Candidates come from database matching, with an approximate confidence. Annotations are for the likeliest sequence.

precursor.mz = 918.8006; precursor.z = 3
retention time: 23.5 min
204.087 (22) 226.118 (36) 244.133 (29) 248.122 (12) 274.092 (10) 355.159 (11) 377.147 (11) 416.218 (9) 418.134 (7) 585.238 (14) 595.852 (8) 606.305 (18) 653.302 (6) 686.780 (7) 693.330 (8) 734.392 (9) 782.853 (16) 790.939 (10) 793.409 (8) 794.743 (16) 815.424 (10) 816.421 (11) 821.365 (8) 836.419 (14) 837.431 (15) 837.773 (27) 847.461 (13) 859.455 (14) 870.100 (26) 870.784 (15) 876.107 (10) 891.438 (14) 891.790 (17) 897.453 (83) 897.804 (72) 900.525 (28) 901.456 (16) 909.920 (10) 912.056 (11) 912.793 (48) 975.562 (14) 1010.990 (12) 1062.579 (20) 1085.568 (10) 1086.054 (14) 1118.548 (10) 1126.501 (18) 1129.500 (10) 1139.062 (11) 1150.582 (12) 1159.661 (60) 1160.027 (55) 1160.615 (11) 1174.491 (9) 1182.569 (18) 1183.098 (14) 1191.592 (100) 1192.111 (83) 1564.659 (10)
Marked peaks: 248.122 (y2), 377.147 (y3), 606.305 (y5), 734.392 (y6), 847.461 (y7), 975.562 (y8), 1062.579 (y9), 595.852 (y10^2), 790.939 (y13^2), 1085.568 (y18^2), 1191.592 (y20^2), 794.743 (y20^3), 837.431 (y21^3), 585.238 (b5), 1174.491 (b10), 1564.659 (b13), 782.853 (b13^2), 1010.990 (b17^2), 1139.062 (b19^2), 1182.569 (y20-H2O^2), 1183.098 (y20-NH3^2), 355.159 (b3-H2O), 897.453 (parent-CH4SO^3), 912.793 (parent-H2O^3), 837.773 (y21^3 iso1), 1086.054 (y18^2 iso1), 1192.111 (y20^2 iso1)
Ranked matches:
* (ac)-SDKPDM(ox)AEIEKFDKSKLKKTETQ (confidence 99%)
PTMs: acetylation on the N-terminus and oxidation on M6; Molecular formula: C118H196N30O43S; Bond coverage: 13 of 22; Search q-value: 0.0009; Protein match: Thymosin beta-4 (TMSB4X, P62328); Protein positions: 2-24; Order not fixed by the main ion series: S1-D2, P4-D5, M6-E10, K11-D13, T22-Q23

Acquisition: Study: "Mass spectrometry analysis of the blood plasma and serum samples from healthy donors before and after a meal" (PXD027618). In terms of species, the sample is from Homo sapiens. Sample details: material: blood serum; clinical group: healthy; extract: endogenous peptides (below 10 kDa ultrafiltrate, C18 desalted). The workflow contained no protease digestion step. Measurements were performed with Q Exactive HF as the instrument.